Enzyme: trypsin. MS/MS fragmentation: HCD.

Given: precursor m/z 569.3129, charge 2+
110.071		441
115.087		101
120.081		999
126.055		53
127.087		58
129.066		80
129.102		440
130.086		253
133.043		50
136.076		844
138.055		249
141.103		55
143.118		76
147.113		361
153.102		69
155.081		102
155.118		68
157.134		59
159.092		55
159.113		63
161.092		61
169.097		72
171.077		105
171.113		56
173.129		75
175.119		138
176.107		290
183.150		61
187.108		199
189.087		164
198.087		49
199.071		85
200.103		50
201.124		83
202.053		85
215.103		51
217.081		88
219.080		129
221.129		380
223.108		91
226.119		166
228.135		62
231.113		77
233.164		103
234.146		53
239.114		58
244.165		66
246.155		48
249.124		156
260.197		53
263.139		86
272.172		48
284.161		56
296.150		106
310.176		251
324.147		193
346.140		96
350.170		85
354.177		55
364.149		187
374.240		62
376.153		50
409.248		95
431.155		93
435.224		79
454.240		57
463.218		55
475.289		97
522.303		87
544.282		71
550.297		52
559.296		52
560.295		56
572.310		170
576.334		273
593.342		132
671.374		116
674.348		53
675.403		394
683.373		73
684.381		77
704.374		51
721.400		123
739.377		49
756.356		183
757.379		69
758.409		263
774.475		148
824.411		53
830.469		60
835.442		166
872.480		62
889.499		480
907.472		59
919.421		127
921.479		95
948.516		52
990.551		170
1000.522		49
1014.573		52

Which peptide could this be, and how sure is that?
FTDVVTTNLK 0.99

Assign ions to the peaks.
120.081 [F immonium], 889.499 [y8], 129.102 [y1-H2O], 675.403 [y6], 221.129 [a2], 147.113 [y1], 576.334 [y5], 130.086 [y1-NH3], 364.149 [b3], 990.551 [y9], 249.124 [b2], 774.475 [y7], 475.289 [y4], 346.140 [b3-H2O], 435.224 [a4], 231.113 [b2-H2O], 544.282 [b5-H2O], 374.240 [y3], 872.480 [y8-NH3], 463.218 [b4], 260.197 [y2]

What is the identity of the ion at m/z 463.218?
mz=463.218; ion=b4; description=the first 4 residues (FTDV), charge 1+

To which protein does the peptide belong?
Vesicle-associated membrane protein-associated protein A (VAPA, Q9P0L0, Homo sapiens), residues 29 to 38; it is shared, with other genes numbering 3.

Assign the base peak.
Assignment for m/z 120.081: F immonium, i.e. the immonium ion of phenylalanine.

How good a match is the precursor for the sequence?
With a calculated m/z of 569.3111, the error comes to +3.1 ppm.